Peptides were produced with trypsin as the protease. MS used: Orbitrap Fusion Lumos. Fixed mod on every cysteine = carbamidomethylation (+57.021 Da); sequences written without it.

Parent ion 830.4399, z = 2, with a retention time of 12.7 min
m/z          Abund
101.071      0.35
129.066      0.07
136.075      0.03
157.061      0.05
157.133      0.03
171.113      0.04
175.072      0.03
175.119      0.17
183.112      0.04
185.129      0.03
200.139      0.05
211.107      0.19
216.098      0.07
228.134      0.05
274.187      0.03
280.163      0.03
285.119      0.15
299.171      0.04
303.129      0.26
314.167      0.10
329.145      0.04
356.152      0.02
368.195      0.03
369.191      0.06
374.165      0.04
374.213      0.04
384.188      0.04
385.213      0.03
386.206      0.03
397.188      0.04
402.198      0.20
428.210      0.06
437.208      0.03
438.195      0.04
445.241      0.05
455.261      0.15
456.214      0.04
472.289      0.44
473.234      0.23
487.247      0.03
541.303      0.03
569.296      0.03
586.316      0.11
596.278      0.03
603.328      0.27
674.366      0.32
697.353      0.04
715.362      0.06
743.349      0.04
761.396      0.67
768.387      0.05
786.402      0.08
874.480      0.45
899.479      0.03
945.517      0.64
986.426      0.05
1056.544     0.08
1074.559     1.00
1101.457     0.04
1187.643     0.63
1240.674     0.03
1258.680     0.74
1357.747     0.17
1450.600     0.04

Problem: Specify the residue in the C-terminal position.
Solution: That is arginine (R).

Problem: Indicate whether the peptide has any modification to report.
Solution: No modifications to list.

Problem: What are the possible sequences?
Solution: SSQVAIEALSAMPTVR
Confidence: high, 99%
Not ruled out: none in contention

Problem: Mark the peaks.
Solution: 175.119 is y1; 274.187 is y2; 472.289 is y4; 603.328 is y5; 674.366 is y6; 761.396 is y7; 874.480 is y8; 945.517 is y9; 1074.559 is y10; 1187.643 is y11; 1258.680 is y12; 1357.747 is y13; 175.072 is b2; 303.129 is b3; 402.198 is b4; 473.234 is b5; 586.316 is b6; 715.362 is b7; 786.402 is b8; 899.479 is b9; 455.261 is y4-NH3; 1056.544 is y10-H2O; 1240.674 is y12-H2O; 157.061 is b2-H2O; 285.119 is b3-H2O; 384.188 is b4-H2O; 569.296 is b6-NH3; 697.353 is b7-H2O; 768.387 is b8-H2O; 445.241 is a5; 157.133 is int AI-CO; 171.113 is int VA; 185.129 is int AI; 200.139 is int QV-CO; 216.098 is int SQ; 228.134 is int QV; 299.171 is int QVA; 386.206 is int SQVA; 101.071 is immonium Q

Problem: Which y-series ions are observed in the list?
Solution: y1, y2, y4, y5, y6, y7, y8, y9, y10, y11, y12 and y13.

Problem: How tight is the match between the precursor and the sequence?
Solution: The calculated m/z equals 830.4404; accordingly, the error equals -0.5 ppm.

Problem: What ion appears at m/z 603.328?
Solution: m/z 603.328 is identified as y5, representing the last 5 residues (MPTVR), charge 1+.